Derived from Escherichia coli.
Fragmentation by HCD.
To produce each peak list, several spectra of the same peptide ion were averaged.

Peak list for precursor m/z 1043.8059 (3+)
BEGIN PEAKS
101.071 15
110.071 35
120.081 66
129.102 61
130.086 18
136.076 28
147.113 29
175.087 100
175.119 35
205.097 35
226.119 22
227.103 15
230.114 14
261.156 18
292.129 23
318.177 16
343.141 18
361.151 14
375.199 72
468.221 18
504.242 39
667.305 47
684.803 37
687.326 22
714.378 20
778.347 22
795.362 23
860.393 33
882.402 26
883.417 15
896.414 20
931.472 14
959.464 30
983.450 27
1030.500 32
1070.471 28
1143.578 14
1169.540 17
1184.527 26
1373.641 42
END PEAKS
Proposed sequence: FGSSISGSHVAIDDIEGAW[Oxidation]NSSTQYEGGNK, probability 99%
Formula: C133H197N37O51; Theoretical neutral mass: 3128.3959 Da; Explained intensity: 76%; Protein: Glutamine synthetase (glnA, P0A9C5); Location: 141-170; Species: Escherichia coli
Fragment annotation:
BEGIN PEAKS
101.071 15 immonium Q
110.071 35 immonium H
120.081 66 immonium F
129.102 61 y1-H2O+
130.086 18 y1-NH3+
136.076 28 immonium Y
147.113 29 y1+
175.087 100 ?
175.119 35 ?
205.097 35 b2+
226.119 22 ?
227.103 15 ?
230.114 14 int(TQ)
261.156 18 y2+
292.129 23 b3+
318.177 16 y3+
343.141 18 ?
361.151 14 b4-H2O+
375.199 72 y4+
468.221 18 ?
504.242 39 y5+
667.305 47 y6+
684.803 37 y12-H2O++
687.326 22 b14++
714.378 20 ?
778.347 22 y7-NH3+
795.362 23 y7+
860.393 33 b9+
882.402 26 ?
883.417 15 ?
896.414 20 y8+
931.472 14 a10+
959.464 30 b10+
983.450 27 y9+
1030.500 32 b11+
1070.471 28 y10+
1143.578 14 b12+
1169.540 17 ?
1184.527 26 y11+
1373.641 42 b14+
END PEAKS